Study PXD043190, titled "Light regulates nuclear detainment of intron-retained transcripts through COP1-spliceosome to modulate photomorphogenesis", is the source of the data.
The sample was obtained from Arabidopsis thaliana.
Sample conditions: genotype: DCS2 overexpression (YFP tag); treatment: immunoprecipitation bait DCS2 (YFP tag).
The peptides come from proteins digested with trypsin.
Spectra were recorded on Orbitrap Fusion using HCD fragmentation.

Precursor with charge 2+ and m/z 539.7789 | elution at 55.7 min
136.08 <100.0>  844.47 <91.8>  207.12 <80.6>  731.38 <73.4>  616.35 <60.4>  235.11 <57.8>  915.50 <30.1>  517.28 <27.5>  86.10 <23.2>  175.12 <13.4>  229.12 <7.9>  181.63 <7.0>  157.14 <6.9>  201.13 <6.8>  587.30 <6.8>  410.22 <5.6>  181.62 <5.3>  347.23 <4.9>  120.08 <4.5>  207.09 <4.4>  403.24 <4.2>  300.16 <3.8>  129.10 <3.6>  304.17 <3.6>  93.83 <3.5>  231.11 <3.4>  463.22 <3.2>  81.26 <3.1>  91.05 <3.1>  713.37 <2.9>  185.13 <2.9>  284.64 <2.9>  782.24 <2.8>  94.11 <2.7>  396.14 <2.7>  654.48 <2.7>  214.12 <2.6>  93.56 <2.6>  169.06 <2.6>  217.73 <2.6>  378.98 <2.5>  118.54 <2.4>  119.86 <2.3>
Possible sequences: {"YALDVNVER": "very high"}
Chemical formula: C47H75N13O16 | Share of listed intensity explained: 88% | Backbone bonds with an ion: 8 of 8
Peak annotations: {"y1": 175.12, "y2": 304.17, "y3": 403.24, "y4": 517.28, "y5": 616.35, "y6": 731.38, "y7": 844.47, "y8": 915.50, "b2": 235.11, "b4": 463.22, "y6-H2O": 713.37, "a2": 207.12, "internal AL-CO": 157.14, "internal AL": 185.13, "internal LD-CO": 201.13, "internal VN": 214.12, "internal LD": 229.12, "internal ALD": 300.16, "L/I immonium": 86.10, "Y immonium": 136.08}